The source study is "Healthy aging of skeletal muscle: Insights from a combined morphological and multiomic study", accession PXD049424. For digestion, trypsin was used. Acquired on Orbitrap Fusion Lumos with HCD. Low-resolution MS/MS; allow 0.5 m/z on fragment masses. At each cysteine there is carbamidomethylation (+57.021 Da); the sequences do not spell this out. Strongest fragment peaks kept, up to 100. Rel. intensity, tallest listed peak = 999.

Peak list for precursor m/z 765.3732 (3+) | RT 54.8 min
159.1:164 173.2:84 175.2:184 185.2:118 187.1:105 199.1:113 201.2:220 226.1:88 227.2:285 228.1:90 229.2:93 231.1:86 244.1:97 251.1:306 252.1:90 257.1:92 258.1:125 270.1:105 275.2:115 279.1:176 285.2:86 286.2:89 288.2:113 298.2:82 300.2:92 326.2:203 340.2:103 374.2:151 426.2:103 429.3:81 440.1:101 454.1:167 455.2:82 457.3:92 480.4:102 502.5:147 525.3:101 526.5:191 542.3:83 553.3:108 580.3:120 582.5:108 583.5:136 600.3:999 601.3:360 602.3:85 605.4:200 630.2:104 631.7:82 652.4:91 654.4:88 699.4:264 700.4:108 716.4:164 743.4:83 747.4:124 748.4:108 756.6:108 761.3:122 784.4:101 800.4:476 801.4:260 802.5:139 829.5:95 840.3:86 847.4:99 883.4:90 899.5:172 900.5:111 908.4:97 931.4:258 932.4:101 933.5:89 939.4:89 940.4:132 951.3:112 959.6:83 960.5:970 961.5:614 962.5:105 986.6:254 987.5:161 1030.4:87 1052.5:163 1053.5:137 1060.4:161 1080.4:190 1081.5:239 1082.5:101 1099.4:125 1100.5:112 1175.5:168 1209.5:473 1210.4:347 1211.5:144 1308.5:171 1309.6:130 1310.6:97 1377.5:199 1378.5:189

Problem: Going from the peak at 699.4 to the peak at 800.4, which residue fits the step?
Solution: A gap of 101.0 fits threonine (T), residue mass 101.0.

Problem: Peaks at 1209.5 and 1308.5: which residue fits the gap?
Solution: With a residue mass of 99.1, valine (V) matches the gap of 99.0.

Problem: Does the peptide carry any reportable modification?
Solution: No modification to report.

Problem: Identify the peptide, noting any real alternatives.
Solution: MFFASHTEEEVSVTVPEVQK
P(correct): 0.99
Alternatives: none

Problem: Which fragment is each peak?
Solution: 600.3 (y5), 800.4 (y7), 1209.5 (b10), 601.3 (y5 13C), 1210.4 (b10 13C), 251.1 (a2), 699.4 (y6), 801.4 (y7 13C), 986.6 (y9), 605.4 (b10++), 1377.5 (b12-H2O), 1080.4 (b9), 1378.5 (b12-H2O 13C), 279.1 (b2), 899.5 (y8), 1308.5 (b11), 1052.5 (a9), 987.5 (y9 13C), 374.2 (y3), 1309.6 (b11 13C), 258.1 (y2-NH3), 275.2 (y2), 951.3 (b8), 900.5 (y8 13C), 700.4 (y6 13C), 426.2 (b3), 257.1 (y2-H2O)

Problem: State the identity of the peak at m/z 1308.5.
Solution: At m/z 1308.5 the ion is b11, which denotes the first 11 residues (MFFASHTEEEV), charge 1+.

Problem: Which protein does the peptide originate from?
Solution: Titin (TTN, Q8WZ42), residues 10174 to 10193.

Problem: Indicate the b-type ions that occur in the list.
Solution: b2, b3, b8, b9, b10 and b11.